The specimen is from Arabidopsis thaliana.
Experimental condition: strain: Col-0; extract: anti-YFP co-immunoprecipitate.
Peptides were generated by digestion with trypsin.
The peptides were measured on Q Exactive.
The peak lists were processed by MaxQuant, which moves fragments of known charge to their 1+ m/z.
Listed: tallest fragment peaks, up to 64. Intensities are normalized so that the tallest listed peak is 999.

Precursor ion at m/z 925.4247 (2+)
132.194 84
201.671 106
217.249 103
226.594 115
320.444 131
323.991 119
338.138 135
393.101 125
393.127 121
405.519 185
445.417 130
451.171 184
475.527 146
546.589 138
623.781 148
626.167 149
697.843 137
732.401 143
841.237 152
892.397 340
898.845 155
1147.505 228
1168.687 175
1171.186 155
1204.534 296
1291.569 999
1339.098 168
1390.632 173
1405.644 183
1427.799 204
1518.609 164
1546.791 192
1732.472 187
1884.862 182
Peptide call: QTTEVSGPSAPTSSETDR
Reliability: probable, 90%
Runners-up: none
Modifications: none
Formula: C73H120N22O34
Calculated monoisotopic mass: 1848.8337 Da
Precursor mass error: +0.6 ppm
Intensity explained: 32%
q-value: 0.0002
Ions assigned:
892.397 → y8
1147.505 → y11
1204.534 → y12
1291.569 → y13
1390.632 → y14